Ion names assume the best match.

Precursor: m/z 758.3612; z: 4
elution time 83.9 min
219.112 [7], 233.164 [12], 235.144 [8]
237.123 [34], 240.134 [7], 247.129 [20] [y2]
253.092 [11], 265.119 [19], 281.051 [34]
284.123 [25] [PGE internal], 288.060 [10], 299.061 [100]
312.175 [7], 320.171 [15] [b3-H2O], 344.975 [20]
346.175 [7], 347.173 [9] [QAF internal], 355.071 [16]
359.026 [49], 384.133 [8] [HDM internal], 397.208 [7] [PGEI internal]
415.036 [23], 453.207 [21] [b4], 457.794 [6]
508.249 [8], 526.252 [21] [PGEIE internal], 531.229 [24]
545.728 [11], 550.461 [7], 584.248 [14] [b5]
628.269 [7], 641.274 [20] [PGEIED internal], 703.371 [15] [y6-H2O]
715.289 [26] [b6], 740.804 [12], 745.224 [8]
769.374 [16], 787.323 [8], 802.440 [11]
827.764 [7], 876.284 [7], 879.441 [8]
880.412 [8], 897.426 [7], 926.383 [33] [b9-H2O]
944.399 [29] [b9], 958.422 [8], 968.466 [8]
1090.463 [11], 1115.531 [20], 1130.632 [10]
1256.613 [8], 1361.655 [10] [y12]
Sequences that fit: {"SLHDMMAGTYVTYAKPGEIEDKQAFID": 0.60}
Observed mass: 3029.416 Da

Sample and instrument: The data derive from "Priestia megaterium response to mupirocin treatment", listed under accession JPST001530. Sample organism: Priestia megaterium NBRC 15308 = ATCC 14581. Conditions of this sample: strain: NBRC 15308 (ATCC 14581). Proteolytic enzyme: trypsin. Instrument used: Q Exactive.